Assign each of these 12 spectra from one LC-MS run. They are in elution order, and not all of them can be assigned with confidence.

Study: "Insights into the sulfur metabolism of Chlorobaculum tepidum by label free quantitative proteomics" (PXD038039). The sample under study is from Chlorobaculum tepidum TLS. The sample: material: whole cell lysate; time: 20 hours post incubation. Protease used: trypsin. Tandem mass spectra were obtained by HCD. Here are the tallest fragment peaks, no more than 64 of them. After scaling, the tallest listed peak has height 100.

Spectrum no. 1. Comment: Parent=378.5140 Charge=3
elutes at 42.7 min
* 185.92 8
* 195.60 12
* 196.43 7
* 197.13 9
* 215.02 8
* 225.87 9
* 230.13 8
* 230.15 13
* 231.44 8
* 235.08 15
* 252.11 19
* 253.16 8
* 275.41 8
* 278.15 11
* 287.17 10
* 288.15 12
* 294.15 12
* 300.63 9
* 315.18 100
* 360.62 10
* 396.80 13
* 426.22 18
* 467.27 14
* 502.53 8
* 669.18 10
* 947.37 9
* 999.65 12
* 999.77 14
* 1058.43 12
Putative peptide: unidentified

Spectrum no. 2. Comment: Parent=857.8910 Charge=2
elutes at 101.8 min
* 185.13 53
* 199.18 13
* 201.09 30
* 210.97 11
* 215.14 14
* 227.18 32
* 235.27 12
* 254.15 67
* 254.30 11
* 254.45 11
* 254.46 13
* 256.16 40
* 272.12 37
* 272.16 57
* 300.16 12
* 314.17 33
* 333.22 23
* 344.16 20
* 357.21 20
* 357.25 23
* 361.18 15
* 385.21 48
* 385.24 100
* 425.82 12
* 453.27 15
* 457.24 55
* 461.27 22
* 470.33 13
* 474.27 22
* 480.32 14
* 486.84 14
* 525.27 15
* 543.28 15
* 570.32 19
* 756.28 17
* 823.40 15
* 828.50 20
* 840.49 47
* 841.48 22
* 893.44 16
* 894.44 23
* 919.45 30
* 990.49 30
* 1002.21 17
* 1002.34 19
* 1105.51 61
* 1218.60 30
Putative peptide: no reliable match
Seems to contain ions of: LAAELLDASNEQGASVK, charge 2, m/z 858.44; its peaks: b2 185.13, b3 256.16, y3 333.22, b4 385.21, y5 461.27, y9 919.45, y10 990.49, y11 1105.51, y12 1218.60

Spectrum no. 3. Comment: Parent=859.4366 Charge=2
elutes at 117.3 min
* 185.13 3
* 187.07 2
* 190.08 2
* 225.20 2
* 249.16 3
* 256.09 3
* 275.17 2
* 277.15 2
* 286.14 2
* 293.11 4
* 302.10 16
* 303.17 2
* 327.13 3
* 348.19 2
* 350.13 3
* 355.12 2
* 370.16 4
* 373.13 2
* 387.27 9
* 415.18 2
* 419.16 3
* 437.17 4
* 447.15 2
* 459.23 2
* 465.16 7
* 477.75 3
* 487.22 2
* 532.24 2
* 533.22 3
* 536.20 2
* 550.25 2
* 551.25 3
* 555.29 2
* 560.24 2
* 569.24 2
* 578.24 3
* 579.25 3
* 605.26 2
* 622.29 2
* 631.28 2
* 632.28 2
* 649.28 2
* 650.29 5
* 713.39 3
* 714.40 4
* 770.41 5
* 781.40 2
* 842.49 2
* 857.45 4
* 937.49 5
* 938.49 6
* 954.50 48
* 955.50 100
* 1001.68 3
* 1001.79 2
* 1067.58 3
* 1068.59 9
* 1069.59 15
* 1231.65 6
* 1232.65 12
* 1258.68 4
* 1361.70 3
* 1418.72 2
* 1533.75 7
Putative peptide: unknown

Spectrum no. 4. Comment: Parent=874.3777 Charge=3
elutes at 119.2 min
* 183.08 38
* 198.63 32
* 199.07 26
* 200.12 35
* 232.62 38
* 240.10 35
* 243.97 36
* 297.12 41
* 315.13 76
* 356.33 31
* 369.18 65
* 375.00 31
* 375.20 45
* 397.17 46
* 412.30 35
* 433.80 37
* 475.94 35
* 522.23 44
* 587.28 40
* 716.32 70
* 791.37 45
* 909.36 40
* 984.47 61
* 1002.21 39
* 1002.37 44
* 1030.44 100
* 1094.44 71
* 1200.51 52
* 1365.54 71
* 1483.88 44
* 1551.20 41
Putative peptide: no peptide assigned

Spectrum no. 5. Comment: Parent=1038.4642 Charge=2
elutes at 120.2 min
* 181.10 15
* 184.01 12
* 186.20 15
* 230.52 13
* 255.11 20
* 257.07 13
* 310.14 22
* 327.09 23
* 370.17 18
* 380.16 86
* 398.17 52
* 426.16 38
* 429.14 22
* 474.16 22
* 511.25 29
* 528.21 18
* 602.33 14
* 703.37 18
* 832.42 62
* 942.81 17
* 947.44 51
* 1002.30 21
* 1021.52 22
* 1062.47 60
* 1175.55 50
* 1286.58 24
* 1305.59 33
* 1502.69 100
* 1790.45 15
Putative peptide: unassigned

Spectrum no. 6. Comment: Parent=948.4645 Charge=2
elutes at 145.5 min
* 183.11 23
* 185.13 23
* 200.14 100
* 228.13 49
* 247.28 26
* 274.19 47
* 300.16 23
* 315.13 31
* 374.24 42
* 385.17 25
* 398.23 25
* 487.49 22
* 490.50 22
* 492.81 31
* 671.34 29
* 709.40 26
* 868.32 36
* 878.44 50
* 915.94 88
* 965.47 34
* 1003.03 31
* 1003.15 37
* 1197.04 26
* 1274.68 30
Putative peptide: unknown

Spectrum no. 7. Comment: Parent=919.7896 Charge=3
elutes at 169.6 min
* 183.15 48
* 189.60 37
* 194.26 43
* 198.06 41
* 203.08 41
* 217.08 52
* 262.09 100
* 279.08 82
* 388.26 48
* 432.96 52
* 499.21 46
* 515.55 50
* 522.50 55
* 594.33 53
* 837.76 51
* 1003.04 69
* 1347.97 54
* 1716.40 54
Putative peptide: unassigned

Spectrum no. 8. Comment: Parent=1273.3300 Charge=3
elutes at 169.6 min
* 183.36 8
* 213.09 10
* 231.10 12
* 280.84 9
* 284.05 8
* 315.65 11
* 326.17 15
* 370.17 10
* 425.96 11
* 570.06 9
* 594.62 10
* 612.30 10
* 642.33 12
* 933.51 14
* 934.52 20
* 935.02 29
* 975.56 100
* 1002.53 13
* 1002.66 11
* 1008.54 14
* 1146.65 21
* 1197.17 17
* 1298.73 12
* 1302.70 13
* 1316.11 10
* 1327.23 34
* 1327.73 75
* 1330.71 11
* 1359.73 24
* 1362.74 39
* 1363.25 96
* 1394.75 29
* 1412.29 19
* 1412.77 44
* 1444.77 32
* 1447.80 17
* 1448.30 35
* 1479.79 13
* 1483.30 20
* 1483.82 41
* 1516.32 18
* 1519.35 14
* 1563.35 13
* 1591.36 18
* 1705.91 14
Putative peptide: ETLETGSAAAVAGGFTGVALM[Oxidation]PNTRPVIDSPLGVAYIR
ID confidence: low
Also possible: none in contention
Peak identities:
213.09 b2-H2O
231.10 b2
326.17 b3-H2O
934.52 y17(2+)
935.02 y17(2+) 13C
975.56 y9
1330.71 y25(2+)
1362.74 y27-CH4SO(2+)
1363.25 y27-CH4SO(2+) 13C
1394.75 y27(2+)
1447.80 y29-CH4SO(2+)
1448.30 y29-CH4SO(2+) 13C
1479.79 y29(2+)

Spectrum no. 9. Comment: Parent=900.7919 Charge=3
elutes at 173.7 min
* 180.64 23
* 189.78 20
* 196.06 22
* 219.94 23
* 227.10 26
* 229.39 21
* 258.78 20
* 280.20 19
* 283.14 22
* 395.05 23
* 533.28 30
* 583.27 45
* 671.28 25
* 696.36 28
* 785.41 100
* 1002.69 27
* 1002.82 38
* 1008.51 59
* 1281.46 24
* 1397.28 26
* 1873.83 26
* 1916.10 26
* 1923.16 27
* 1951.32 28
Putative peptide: none found

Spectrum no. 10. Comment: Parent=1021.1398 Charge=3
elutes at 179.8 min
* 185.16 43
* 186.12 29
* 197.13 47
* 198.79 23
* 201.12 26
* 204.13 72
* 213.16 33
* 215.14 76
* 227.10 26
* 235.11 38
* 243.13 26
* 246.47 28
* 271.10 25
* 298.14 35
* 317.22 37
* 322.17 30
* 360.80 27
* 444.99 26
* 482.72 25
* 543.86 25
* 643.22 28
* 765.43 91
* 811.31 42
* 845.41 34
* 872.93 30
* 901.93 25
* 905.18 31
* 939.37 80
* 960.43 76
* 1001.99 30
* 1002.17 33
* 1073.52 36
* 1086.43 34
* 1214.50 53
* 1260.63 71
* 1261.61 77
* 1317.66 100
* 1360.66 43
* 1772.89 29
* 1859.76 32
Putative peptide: none found
Seems to contain ions of: EIPAPEADDDAGFQMLVTSLDYSDYIGK, charge 3, m/z 1020.81; its peaks: y2 204.13, b2 243.13, y3 317.22, y7 845.41, y8 960.43, y9 1073.52, y12 1360.66

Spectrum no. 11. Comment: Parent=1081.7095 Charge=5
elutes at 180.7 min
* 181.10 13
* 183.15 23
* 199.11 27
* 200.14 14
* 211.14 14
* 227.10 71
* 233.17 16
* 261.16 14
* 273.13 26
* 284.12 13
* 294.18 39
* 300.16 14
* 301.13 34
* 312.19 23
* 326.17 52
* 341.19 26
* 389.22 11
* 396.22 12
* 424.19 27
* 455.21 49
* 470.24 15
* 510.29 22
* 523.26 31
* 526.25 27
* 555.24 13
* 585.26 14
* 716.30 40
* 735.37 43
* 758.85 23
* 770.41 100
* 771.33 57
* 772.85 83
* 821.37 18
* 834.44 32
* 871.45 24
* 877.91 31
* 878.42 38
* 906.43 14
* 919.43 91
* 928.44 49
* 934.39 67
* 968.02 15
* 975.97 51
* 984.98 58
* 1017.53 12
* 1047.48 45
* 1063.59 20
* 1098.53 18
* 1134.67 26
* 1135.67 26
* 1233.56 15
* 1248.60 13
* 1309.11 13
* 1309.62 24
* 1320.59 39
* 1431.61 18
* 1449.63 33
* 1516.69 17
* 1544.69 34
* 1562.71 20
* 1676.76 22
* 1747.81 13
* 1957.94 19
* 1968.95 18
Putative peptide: none found

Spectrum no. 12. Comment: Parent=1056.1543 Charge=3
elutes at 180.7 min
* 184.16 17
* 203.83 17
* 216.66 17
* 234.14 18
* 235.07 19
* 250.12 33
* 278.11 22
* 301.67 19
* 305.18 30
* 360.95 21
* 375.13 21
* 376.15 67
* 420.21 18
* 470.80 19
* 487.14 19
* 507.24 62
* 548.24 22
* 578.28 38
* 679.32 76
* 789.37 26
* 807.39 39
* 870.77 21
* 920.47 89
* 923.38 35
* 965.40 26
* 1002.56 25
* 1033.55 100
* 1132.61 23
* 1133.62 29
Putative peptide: none found
Seems to contain ions of: NYNGFVEGTPYDAM[Oxidation]SLEEVIIQTASDASK, charge 3, m/z 1055.82; its peaks: y2 234.14, b2 278.11, y3 305.18, y4 420.21, y5 507.24, y6 578.28, y7 679.32, y8 807.39, y9 920.47, y10 1033.55, y11 1132.61